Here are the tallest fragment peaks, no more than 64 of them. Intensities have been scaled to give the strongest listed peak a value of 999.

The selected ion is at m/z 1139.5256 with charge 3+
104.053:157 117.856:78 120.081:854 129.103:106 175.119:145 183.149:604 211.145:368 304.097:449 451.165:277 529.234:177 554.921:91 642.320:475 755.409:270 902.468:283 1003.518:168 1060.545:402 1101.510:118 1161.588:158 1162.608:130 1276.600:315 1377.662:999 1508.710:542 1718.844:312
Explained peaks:
imm. M	104.053
imm. F	120.081
y1+	175.119
int. PI-CO	183.149
int. PI	211.145
int. MGD	304.097
int. FMGD	451.165
y5+	529.234
y6+	642.320
y7+	755.409
y8+	902.468
y9+	1003.518
y10+	1060.545
b10+	1101.510
y11+	1161.588
y12+	1276.600
y13+	1377.662
y14+	1508.710
y16+	1718.844
Top candidate: ETGEVKDQDVFMGDFPIMTDTGTFIIN[-17.0265]GAER (35%)
Precursor neutral mass: 3415.555 Da

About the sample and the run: The sample analysed here came from Bacillus subtilis subsp. subtilis str. 168. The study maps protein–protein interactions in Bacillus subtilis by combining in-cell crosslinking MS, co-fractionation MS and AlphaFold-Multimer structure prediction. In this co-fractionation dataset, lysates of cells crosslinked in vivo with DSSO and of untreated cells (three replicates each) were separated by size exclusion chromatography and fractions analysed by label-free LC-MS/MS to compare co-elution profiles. Protein digestion was performed with trypsin. The peptides were measured on Q Exactive.